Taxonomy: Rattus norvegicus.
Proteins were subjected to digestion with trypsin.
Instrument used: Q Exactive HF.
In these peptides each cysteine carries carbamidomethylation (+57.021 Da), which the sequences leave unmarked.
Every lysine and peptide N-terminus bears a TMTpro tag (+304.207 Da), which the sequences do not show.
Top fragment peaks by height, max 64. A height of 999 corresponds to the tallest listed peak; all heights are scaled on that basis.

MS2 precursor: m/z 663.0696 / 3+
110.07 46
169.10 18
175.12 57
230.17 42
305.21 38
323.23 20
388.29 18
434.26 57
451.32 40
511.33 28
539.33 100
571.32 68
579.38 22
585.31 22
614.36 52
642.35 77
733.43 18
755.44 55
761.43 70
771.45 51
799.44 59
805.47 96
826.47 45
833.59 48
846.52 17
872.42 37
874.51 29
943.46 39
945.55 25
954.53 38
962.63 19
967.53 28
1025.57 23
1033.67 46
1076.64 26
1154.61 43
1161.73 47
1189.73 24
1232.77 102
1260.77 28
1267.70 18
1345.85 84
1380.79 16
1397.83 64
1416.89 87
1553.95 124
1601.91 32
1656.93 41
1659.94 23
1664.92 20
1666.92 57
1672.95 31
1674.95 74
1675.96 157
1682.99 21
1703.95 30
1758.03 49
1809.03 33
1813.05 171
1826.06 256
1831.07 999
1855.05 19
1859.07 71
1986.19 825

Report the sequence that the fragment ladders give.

Since the precursor at m/z 663.0696 has charge 3+, its neutral mass is 1986.187 Da.

y series, C-terminal end first, starting from the mass of water plus a proton (19.018):
y1 175.12: +156.10 = R
y(n) 833.59: +658.47 = a gap (residues unknown)
y(n) 962.63: +129.04 = E
y(n) 1033.67: +71.04 = A
y(n) 1161.73: +128.06 = Q
y(n) 1232.77: +71.04 = A
y(n) 1345.85: +113.08 = L/I
y(n) 1416.89: +71.04 = A
y(n) 1553.95: +137.06 = H
From the last y ion to the whole peptide (MH+): 433.24 = E with the terminal +304.21

b series | from N-terminus | start H+ (1.007):
b1 434.26: +433.25 = E with the terminal +304.21
b2 571.32: +137.06 = H
b3 642.35: +71.03 = A
b4 755.44: +113.09 = L/I
b5 826.47: +71.03 = A
b6 954.53: +128.06 = Q
b7 1025.57: +71.04 = A
b8 1154.61: +129.04 = E
b9 1267.70: +113.09 = L/I
b10 1380.79: +113.09 = L/I
Mass difference, last b ion to MH+ minus H2O: 588.39 = maybe K(+304.21) + R; order not shown

Between the cleavages of b 1380.79 and y 175.12, by the precursor mass: 432.29 = K(+304.21)

The matching sequence is EHALAQAELLKR, which has a calculated mass of 1986.187 Da. The ladders do not distinguish L from I.

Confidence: 99%
Annotation: y1+ (175.12); y4+ (833.59); y5+ (962.63); y6+ (1033.67); y7+ (1161.73); y8+ (1232.77); y9+ (1345.85); y10+ (1416.89); y11+ (1553.95); b1+ (434.26); b2+ (571.32); b3+ (642.35); b4+ (755.44); b5+ (826.47); b6+ (954.53); b7+ (1025.57); b8+ (1154.61); b9+ (1267.70); b10+ (1380.79); a3+ (614.36); immonium H (110.07); tag ion (305.21)